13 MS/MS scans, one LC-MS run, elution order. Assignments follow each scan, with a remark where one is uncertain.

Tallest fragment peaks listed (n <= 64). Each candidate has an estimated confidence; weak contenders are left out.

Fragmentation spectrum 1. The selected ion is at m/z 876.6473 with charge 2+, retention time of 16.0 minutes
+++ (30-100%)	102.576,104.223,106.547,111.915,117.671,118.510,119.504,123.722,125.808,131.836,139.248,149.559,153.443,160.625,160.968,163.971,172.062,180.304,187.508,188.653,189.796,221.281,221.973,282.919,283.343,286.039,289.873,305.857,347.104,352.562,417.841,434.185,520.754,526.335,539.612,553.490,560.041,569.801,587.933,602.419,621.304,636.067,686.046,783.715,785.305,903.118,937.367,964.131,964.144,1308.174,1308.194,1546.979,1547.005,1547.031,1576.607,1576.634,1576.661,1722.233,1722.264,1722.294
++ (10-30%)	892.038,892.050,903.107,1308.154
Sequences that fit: no peptide assigned

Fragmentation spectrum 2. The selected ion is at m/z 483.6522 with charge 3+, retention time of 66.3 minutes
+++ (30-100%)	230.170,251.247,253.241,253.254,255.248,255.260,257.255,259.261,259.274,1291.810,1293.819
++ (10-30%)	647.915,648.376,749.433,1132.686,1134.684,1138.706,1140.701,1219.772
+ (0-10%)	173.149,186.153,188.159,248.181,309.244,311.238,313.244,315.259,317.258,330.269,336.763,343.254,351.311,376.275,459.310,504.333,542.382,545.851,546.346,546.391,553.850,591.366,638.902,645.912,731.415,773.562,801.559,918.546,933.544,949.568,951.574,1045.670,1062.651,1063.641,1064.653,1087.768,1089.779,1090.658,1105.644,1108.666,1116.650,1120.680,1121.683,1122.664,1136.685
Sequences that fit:
1) (+229.16)-LK(+229.16)TGSQK(+229.16): fairly high
Interpreted peaks: 230.170 -> intact tag; 315.259 -> a(1); 343.254 -> b(1); 376.275 -> y(1); 504.333 -> y(2); 553.850 -> y(6)^2; 591.366 -> y(3); 749.433 -> y(5); 773.562 -> a(3); 801.559 -> b(3)

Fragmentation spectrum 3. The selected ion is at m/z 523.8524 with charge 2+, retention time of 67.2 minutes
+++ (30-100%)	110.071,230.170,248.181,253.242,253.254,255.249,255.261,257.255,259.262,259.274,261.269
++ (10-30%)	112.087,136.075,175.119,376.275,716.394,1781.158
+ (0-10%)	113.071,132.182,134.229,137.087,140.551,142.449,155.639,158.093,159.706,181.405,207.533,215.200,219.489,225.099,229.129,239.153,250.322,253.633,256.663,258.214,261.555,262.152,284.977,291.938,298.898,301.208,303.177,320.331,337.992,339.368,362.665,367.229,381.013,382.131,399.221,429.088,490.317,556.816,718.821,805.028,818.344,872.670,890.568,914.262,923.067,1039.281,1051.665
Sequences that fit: unknown

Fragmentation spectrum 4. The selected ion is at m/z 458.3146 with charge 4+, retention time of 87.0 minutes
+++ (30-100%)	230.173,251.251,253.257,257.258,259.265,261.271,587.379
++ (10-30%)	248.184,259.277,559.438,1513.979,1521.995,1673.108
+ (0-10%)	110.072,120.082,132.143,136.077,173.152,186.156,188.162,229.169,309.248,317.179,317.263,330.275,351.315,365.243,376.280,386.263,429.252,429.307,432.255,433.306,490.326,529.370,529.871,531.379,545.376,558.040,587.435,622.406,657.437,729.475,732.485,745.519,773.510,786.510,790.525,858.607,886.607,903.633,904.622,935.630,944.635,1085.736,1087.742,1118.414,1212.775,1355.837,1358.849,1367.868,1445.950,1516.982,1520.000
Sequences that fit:
1) (+229.16)-K(+229.16)WLK(+229.16)PGGK(+229.16): fairly high
Interpreted peaks: 230.173 -> intact tag; 376.280 -> y(1); 433.306 -> y(2); 490.326 -> y(3); 529.370 -> y(6)^2; 529.871 -> y(6)^2 M+1; 559.438 -> a(1); 587.379 -> y(4); 587.435 -> b(1); 622.406 -> y(7)^2; 745.519 -> a(2); 773.510 -> b(2); 858.607 -> a(3); 886.607 -> b(3); 944.635 -> y(5)

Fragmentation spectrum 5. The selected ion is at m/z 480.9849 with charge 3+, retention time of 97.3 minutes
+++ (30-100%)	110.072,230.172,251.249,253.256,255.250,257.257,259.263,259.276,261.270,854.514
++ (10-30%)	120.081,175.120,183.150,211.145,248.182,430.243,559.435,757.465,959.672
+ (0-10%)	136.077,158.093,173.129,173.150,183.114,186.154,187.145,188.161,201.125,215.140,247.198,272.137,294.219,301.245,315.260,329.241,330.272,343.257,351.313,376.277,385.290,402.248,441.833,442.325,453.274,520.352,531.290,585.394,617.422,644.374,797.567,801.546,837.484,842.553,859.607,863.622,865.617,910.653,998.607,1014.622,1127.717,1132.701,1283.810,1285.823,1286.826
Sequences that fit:
1) (+229.16)-K(+229.16)PLLELNR: fairly high
Interpreted peaks: 158.093 -> y(1)-17; 175.120 -> y(1); 230.172 -> intact tag; 272.137 -> y(2)-17; 294.219 -> b(1)^2; 402.248 -> y(3); 520.352 -> b(5)^2; 531.290 -> y(4); 559.435 -> a(1); 644.374 -> y(5); 757.465 -> y(6); 797.567 -> b(3); 837.484 -> y(7)-17; 854.514 -> y(7); 910.653 -> b(4)

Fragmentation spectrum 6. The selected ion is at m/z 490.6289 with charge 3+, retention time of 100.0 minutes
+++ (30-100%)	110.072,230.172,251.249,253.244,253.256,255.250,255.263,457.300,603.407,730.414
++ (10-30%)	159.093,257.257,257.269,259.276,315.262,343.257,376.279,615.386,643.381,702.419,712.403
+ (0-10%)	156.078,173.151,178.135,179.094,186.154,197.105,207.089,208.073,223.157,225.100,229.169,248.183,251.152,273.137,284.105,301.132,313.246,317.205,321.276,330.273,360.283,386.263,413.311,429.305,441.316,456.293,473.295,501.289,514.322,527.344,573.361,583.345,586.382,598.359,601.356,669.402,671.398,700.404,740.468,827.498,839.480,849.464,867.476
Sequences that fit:
1) (+229.16)-INWSHLNK(+229.16): fairly high
Interpreted peaks: 110.072 -> immonium H; 159.093 -> immonium W; 197.105 -> SH-28 internal; 207.089 -> SH-18 internal; 223.157 -> HL-28 internal; 225.100 -> SH internal; 230.172 -> intact tag; 251.152 -> HL internal; 273.137 -> NW-28 internal; 301.132 -> NW internal; 315.262 -> a(1); 343.257 -> b(1); 376.279 -> y(1); 429.305 -> a(2); 457.300 -> b(2); 473.295 -> y(2)-17; 586.382 -> y(3)-17; 603.407 -> y(3); 615.386 -> a(3); 643.381 -> b(3); 702.419 -> a(4); 712.403 -> b(4)-18; 730.414 -> b(4); 740.468 -> y(4); 827.498 -> y(5); 839.480 -> a(5); 849.464 -> b(5)-18; 867.476 -> b(5)

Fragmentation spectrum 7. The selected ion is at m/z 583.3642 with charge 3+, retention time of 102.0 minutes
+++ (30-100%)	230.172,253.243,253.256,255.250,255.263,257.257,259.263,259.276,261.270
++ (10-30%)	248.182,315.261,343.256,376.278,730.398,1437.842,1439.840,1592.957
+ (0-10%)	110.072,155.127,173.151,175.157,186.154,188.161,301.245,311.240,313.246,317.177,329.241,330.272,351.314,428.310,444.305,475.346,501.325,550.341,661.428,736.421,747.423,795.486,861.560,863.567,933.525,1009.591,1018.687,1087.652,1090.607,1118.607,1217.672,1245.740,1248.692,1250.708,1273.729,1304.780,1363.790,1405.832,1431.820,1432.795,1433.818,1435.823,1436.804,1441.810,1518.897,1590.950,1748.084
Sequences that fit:
1) (+229.16)-LTGGGDK(+229.16)WVK(+229.16): fairly high
Interpreted peaks: 230.172 -> intact tag; 315.261 -> a(1); 343.256 -> b(1); 376.278 -> y(1); 444.305 -> b(2); 475.346 -> y(2); 501.325 -> b(3); 661.428 -> y(3); 730.398 -> b(6); 1018.687 -> y(4); 1087.652 -> b(7); 1245.740 -> a(8); 1273.729 -> b(8); 1304.780 -> y(8); 1405.832 -> y(9); 1748.084 -> precursor

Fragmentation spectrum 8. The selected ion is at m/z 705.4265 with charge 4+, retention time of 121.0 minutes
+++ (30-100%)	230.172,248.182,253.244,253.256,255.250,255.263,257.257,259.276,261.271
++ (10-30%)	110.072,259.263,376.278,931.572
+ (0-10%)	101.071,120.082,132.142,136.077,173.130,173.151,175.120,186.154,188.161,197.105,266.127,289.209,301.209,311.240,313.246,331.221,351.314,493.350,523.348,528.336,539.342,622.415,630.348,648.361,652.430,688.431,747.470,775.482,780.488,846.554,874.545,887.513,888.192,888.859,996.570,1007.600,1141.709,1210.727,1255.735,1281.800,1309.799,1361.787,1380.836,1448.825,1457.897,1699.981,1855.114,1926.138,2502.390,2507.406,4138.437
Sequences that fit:
1) (+229.16)-TGAGNTK(+229.16)TATSPFFK(+229.16)VFK(+229.16): fairly high
Interpreted peaks: 120.082 -> immonium F; 230.172 -> intact tag; 331.221 -> b(1); 376.278 -> y(1); 523.348 -> y(2); 622.415 -> y(3); 630.348 -> b(5); 1361.787 -> b(10); 1448.825 -> b(11); 1457.897 -> y(8)

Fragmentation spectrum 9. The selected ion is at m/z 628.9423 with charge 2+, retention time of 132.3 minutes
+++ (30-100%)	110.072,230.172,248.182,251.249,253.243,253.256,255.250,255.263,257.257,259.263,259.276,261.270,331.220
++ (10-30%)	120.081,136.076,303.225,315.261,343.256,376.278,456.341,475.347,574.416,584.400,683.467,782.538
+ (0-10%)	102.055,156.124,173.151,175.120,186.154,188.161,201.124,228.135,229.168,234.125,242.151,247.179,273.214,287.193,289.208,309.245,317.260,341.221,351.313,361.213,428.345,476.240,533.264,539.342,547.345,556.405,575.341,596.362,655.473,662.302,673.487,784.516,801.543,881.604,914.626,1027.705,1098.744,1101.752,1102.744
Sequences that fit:
1) (+229.16)-LLQVVVK(+229.16): fairly high
Interpreted peaks: 230.172 -> intact tag; 315.261 -> a(1); 343.256 -> b(1); 376.278 -> y(1); 428.345 -> a(2); 456.341 -> b(2); 475.347 -> y(2); 556.405 -> a(3); 574.416 -> y(3); 584.400 -> b(3); 655.473 -> y(4)-18; 673.487 -> y(4); 683.467 -> b(4); 782.538 -> b(5); 784.516 -> y(5)-17; 801.543 -> y(5); 881.604 -> b(6); 914.626 -> y(6)

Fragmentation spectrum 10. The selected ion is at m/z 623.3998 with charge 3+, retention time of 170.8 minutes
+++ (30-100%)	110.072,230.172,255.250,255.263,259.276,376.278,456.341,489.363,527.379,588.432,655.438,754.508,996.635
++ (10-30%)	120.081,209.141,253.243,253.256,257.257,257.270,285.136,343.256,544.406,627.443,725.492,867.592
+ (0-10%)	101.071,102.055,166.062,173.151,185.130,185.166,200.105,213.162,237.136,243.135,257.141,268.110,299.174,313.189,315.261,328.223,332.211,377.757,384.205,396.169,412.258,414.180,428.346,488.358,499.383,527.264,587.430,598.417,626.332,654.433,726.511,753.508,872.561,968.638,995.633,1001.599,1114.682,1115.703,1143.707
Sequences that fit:
1) (+229.16)-LLAQVLEFHVLK(+229.16): high
Interpreted peaks: 101.071 -> immonium Q; 102.055 -> immonium E; 110.072 -> immonium H; 120.081 -> immonium F; 185.130 -> LA internal; 185.166 -> VL-28 internal; 200.105 -> AQ internal; 209.141 -> HV-28 internal; 213.162 -> VL internal; 230.172 -> intact tag; 237.136 -> HV internal; 243.135 -> LE internal; 257.141 -> FH-28 internal; 285.136 -> FH internal; 299.174 -> AQV internal; 313.189 -> LAQ internal; 315.261 -> a(1); 343.256 -> b(1); 376.278 -> y(1); 384.205 -> FHV internal; 396.169 -> EFH-18 internal; 412.258 -> LAQV internal; 414.180 -> EFH internal; 428.346 -> a(2); 456.341 -> b(2); 489.363 -> y(2); 499.383 -> a(3); 527.264 -> LEFH internal; 527.379 -> b(3); 588.432 -> y(3); 627.443 -> a(4); 655.438 -> b(4); 725.492 -> y(4); 726.511 -> a(5); 754.508 -> b(5); 867.592 -> b(6); 872.561 -> y(5); 968.638 -> a(7); 996.635 -> b(7); 1001.599 -> y(6); 1114.682 -> y(7); 1115.703 -> a(8); 1143.707 -> b(8)

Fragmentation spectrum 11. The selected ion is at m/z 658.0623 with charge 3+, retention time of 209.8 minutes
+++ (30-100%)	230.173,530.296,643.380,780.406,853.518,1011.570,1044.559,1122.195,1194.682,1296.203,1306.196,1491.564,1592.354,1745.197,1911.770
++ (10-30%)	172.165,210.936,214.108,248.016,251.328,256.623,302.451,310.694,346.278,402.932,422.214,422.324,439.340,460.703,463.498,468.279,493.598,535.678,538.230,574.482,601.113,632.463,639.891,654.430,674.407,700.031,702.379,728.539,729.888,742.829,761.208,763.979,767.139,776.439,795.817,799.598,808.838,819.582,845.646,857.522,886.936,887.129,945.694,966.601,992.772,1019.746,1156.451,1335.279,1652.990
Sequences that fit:
1) (+229.16)-WNLPLLLLGGGGYTIR: medium
Interpreted peaks: 230.173 -> intact tag; 530.296 -> b(2); 643.380 -> b(3); 780.406 -> y(8); 853.518 -> b(5); 966.601 -> b(6)

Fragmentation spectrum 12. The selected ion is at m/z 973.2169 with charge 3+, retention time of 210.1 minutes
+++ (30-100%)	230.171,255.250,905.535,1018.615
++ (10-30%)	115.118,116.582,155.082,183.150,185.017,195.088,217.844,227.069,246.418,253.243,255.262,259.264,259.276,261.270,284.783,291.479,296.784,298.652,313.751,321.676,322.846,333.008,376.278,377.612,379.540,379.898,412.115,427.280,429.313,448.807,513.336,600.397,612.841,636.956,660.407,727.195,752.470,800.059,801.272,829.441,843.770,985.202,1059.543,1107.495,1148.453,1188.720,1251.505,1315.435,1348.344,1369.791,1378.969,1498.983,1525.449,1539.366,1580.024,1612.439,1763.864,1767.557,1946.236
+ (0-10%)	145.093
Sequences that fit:
1) (+229.16)-LLGSFTGLIGPLNTAC(+57.02)NLWFHK(+229.16): fairly high
Interpreted peaks: 230.171 -> intact tag; 376.278 -> y(1); 513.336 -> y(2); 600.397 -> b(4); 660.407 -> y(3); 905.535 -> b(7); 1018.615 -> b(8); 1188.720 -> b(10)

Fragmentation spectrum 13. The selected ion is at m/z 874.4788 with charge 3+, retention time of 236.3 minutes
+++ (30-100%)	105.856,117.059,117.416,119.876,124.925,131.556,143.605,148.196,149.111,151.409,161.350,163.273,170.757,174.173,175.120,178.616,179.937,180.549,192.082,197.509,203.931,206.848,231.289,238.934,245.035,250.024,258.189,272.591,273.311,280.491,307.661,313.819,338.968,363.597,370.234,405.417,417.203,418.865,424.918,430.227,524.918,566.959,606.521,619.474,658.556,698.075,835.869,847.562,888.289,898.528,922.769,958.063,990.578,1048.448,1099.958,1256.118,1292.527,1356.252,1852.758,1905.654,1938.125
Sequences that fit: unknown

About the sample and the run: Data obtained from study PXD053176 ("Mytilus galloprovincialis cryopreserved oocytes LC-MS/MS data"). The sample under study is from Mytilus galloprovincialis. Conditions of this sample: material: oocytes; multiplexed conditions: seawater control, DMSO 1.5 M, ethylene glycol 1.5 M, each cryoprotectant with flash freezing or monitored slow freezing; fraction: 8. Proteins were proteolysed with trypsin. Note that the instrument was LTQ Orbitrap Elite.